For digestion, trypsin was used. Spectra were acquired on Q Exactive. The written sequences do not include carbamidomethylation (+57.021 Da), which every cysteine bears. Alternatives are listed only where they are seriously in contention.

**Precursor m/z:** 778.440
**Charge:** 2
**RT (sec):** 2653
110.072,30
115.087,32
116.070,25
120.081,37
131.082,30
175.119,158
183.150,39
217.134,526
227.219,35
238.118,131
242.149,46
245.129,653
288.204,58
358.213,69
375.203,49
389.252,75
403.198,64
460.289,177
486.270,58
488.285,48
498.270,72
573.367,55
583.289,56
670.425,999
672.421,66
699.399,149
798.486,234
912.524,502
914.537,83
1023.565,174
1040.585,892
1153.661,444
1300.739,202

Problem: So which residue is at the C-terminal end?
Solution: R (arginine).

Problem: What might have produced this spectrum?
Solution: GTPFIQNQPIATLR
Match confidence: high

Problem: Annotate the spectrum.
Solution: y6 670.425; y9 1040.585; int(PF) 245.129; int(PF-CO) 217.134; y8 912.524; y10 1153.661; y7 798.486; y11 1300.739; y4 460.289; y9-NH3 1023.565; y1 175.119; y12^2 699.399; b3-H2O 238.118; y3 389.252; b5-H2O 498.270; int(PFI) 358.213; b4 403.198; int(PFIQ) 486.270; y2 288.204; y5 573.367; a4 375.203; int(IQ) 242.149; immonium F 120.081; a2 131.082

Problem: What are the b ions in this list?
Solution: b4.

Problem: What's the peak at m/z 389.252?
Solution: The ion observed at m/z 389.252 is y3. It represents the last 3 residues (TLR), charge 1+.

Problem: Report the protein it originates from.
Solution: Uncharacterized protein C17orf78 homolog (Gm11437, Q5QR91), residues 59 to 72.

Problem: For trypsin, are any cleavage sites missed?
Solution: There are none.